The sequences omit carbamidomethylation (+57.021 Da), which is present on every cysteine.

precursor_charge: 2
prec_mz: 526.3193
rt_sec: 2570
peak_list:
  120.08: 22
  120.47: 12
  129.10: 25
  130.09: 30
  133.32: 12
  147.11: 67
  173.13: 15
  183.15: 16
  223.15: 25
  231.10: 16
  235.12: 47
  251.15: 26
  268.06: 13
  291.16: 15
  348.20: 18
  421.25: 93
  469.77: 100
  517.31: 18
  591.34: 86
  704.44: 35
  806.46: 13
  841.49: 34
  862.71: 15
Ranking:
#1 LPHLPFTVK | 0.99
Theoretical neutral mass: 1050.6226 Da | Cleavages seen: 6 of 8 | Protein match: Protein Scribble homolog let-413 (let-413, O61967) | Protein positions: 370-378 | Protein's organism: Caenorhabditis elegans | Observed mass: 1050.624 Da | Order taken from the database: P5-T7
Peak identities: y8++ 469.77; y7++ 421.25; y5 591.34; y1 147.11; int. PH 235.12; y6 704.44; y7 841.49; y1-NH3 130.09; int. HL 251.15; y1-H2O 129.10; int. HL-CO 223.15; imm. F 120.08; p-H2O++ 517.31; b3 348.20; a2 183.15; b7 806.46

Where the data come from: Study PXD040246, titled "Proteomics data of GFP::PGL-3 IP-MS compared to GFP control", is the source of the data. Sample origin: Caenorhabditis elegans. The sample: material: embryos; treatment: heat stress (26 °C); extract: GFP-Trap immunoprecipitation. The proteins were cleaved with trypsin. Run on Orbitrap Exploris 480, fragmented with HCD.